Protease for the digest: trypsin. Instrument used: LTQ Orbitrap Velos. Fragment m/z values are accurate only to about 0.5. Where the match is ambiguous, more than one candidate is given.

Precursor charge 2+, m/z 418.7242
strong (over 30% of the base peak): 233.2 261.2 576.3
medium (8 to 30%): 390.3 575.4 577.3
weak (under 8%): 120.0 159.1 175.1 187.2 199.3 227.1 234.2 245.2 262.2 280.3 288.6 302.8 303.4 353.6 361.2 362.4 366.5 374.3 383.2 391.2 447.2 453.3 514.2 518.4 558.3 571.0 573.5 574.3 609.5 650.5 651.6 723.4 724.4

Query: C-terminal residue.
That is arginine (R).

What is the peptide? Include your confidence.
LFWAGSR, 99%

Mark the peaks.
120.0: imm(F); 159.1: imm(W); 175.1: y1; 233.2: a2; 261.2: b2; 262.2: y2; 362.4: y6++; 390.3: y4; 391.2: y4 M+1; 447.2: b3; 558.3: y5-H2O; 575.4: b5; 576.3: y5; 577.3: y5 M+1; 723.4: y6; 724.4: y6 M+1

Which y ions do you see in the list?
y1, y2, y4, y5 and y6.

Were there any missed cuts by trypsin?
Zero.

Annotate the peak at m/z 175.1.
The identity of the m/z 175.1 peak is y1: the last residue (R), charge 1+.

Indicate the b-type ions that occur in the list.
b2, b3 and b5.